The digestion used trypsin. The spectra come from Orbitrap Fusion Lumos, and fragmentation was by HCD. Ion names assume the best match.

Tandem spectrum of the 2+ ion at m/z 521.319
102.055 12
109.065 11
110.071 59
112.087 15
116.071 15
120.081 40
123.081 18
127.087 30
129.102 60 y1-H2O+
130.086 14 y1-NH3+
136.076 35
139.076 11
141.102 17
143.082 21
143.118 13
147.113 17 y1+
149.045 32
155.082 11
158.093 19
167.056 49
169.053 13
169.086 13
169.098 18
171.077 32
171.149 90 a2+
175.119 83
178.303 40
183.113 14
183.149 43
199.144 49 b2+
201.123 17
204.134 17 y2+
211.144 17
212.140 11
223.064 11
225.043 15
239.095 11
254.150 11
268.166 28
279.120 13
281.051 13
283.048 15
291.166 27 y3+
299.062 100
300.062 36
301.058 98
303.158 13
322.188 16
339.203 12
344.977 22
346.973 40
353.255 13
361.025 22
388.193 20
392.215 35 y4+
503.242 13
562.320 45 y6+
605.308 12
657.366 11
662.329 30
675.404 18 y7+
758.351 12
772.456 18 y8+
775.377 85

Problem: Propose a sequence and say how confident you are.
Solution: VVAPIGITSGK (confidence 0.99)

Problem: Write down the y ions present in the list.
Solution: y1, y2, y3, y4, y6, y7 and y8.

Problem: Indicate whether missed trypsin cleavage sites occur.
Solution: Missed sites: 0.